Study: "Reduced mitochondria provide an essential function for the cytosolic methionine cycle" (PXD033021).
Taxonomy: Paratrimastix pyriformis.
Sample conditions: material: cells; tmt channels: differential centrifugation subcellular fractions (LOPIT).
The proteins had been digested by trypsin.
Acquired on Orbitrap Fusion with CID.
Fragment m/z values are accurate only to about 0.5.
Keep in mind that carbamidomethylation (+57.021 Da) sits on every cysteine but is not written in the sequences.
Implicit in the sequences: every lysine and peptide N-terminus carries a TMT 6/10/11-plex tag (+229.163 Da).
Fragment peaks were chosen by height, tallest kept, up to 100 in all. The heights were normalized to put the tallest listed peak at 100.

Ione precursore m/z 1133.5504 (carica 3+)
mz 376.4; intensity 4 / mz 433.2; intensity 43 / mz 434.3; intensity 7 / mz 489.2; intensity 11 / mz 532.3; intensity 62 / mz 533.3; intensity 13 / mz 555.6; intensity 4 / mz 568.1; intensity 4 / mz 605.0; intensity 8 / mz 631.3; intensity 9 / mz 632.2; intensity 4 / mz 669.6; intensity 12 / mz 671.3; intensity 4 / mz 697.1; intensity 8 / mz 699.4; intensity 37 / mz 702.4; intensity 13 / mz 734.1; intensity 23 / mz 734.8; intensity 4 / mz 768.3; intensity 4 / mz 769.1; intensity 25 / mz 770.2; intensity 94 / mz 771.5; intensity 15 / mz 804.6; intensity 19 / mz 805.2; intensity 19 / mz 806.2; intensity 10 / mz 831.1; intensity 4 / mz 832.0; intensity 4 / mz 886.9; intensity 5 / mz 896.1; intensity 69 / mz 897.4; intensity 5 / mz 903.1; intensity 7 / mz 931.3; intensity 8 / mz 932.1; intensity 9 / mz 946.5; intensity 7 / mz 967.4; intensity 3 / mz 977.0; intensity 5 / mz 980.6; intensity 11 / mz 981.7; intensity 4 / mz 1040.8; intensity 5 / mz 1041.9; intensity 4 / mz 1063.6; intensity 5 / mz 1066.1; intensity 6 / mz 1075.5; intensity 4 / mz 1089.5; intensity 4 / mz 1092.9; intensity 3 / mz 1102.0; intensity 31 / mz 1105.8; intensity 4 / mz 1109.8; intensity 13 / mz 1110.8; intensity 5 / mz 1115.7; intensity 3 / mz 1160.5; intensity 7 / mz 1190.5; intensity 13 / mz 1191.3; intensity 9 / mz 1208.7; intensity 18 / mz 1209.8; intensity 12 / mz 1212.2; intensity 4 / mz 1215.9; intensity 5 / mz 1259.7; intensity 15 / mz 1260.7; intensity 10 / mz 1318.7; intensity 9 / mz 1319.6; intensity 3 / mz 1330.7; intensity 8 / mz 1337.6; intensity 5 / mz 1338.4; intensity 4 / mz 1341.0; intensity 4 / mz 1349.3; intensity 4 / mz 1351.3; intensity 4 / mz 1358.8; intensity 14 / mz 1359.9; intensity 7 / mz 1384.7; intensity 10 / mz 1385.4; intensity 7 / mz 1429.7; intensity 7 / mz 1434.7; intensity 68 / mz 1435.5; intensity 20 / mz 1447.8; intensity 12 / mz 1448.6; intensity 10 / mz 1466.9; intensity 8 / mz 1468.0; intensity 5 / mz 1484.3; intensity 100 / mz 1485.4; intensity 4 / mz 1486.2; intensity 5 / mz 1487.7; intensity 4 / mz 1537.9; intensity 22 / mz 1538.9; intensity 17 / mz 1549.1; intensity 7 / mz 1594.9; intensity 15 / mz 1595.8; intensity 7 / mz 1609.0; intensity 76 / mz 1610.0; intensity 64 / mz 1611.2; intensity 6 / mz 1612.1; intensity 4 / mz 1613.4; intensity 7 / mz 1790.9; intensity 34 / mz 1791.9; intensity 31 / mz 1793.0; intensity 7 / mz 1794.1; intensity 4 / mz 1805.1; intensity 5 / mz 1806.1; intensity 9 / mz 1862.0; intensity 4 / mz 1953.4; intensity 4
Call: GSDPIAPIEVEEAAPVFEQDEDEAVVEER, 0.99
Modified residues: only the fixed ones; Formula: C144[13C]4H229N34[15N]O56; Precursor mass error: +1.2 ppm; Bond coverage: 19 of 28; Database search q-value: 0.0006; Organism: Paratrimastix pyriformis; Precursor neutral mass: 3397.629 Da; Termini: one end was not made by the enzyme
Interpreted peaks: y_3 (433.2), y_3 13C (434.3), b_3 (489.2), y_4 (532.3), y_4 13C (533.3), b_10^2 (605.0), y_5 (631.3), y_5 13C (632.2), b_11^2 (669.6), b_5 (699.4), y_6 (702.4), b_12^2 (734.1), b_14^2 (805.2), y_15^2 (896.1), b_16^2 (903.1), y_16^2 (931.3), y_8 (946.5), b_8 (980.6), b_8 13C (981.7), y_9 (1075.5), b_9 (1109.8), b_9 13C (1110.8), y_10 (1190.5), b_10 (1208.7), b_10 13C (1209.8), y_11 (1318.7), y_11 13C (1319.6), b_11 (1337.6), b_23^2 (1349.3), b_24^2 (1384.7), y_12-18 (1429.7), b_25^2 (1434.7), y_12 (1447.8), y_12 13C (1448.6), b_12 (1466.9), b_12 13C (1468.0), b_13 (1537.9), b_13 13C (1538.9), y_13 (1594.9), y_13 13C (1595.8), b_14 (1609.0), b_14 13C (1610.0), y_15 (1790.9), y_15 13C (1791.9), b_16 (1805.1), y_16 (1862.0)